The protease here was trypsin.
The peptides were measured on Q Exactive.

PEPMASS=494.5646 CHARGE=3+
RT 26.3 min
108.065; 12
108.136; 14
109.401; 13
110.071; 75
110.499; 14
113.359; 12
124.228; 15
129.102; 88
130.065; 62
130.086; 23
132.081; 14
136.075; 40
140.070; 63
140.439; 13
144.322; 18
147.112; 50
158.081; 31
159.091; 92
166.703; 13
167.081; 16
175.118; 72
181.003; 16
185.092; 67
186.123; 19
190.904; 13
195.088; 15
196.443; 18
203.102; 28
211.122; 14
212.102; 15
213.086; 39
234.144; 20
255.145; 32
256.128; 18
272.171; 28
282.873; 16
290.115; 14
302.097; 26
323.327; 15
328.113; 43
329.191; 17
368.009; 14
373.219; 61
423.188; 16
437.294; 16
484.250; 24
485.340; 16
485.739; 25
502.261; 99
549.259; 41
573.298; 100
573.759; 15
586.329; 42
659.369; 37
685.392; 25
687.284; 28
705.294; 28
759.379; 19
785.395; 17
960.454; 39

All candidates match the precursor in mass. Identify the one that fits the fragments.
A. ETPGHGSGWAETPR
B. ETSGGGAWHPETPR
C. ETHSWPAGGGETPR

Choice A (ETPGHGSGWAETPR). Counting the matched b and y ions gives 8 for A, 4 for B and 4 for C.

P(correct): 99%
What each peak is:
110.071	imm H
159.091	imm W
175.118	y(1)
195.088	GH internal
203.102	a(2)
213.086	b(2)-18
255.145	y(2)-17
256.128	TPG internal
272.171	y(2)
373.219	y(3)
484.250	y(4)-18
502.261	y(4)
549.259	y(10)^2
573.298	y(5)
705.294	b(8)-18
759.379	y(6)
960.454	y(9)